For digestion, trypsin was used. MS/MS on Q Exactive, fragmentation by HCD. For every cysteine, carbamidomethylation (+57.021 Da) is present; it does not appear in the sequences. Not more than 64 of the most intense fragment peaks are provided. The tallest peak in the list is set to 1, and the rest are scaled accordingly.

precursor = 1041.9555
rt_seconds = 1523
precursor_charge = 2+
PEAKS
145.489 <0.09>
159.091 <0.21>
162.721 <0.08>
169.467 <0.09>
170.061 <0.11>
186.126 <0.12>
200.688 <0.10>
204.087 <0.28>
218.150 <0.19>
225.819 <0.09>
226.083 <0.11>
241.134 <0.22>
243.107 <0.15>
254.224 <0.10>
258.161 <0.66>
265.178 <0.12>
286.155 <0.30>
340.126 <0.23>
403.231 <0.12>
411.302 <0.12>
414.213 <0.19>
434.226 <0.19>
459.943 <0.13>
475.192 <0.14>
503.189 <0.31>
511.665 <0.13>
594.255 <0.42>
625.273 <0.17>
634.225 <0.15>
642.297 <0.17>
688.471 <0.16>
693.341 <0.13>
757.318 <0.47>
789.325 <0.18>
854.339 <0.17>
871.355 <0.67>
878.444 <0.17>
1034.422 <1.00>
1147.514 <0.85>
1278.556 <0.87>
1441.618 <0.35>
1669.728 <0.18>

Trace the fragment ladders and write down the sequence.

The precursor m/z of 1041.9555 at charge 2+ translates to a neutral mass of 2081.896 Da.

Series: y; read from: C-terminus; start: water plus a proton (19.018):
y2 218.150: +199.132 = perhaps A + K (order unknown)
y4 434.226: +216.076 = perhaps D + T, or E + S (order unknown)
y5 594.255: +160.029 = C(+57.02)
y6 757.318: +163.063 = Y
y7 871.355: +114.037 = N
y8 1034.422: +163.067 = Y
y9 1147.514: +113.092 = L/I
y10 1278.556: +131.042 = M
y11 1441.618: +163.062 = Y
From: last y ion; to: whole peptide (MH+); difference: 641.29 = an unread stretch

b ladder from the N-terminus, baseline proton = 1.007:
b2 286.155: +285.148 = perhaps E + R, or V + W (order unknown)
b3 414.213: +128.058 = Q
b5 642.297: +228.084 = perhaps M + P, or N + N (order unknown)

From these steps alone: <285.148>Q<228.084>YMLYNYC<216.076><199.132>. Mass does not tell L from I, so L stands for either.

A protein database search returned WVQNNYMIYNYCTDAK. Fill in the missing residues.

Gap 285.148 -> WV (285.148)
Gap 228.084 -> NN (228.086)
Gap 216.076 -> TD (216.075)
Gap 199.132 -> AK (199.132)
Calculated mass 2081.898 Da; observed 2081.896 Da.

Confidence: 0.99
Peak assignments: [(218.15, "y2"), (434.23, "y4"), (594.26, "y5"), (757.32, "y6"), (871.36, "y7"), (1034.42, "y8"), (1147.51, "y9"), (1278.56, "y10"), (1441.62, "y11"), (1669.73, "y13"), (286.16, "b2"), (414.21, "b3"), (642.30, "b5"), (854.34, "y7-17"), (625.27, "b5-17"), (258.16, "a2"), (243.11, "QN internal"), (159.09, "imm. W")]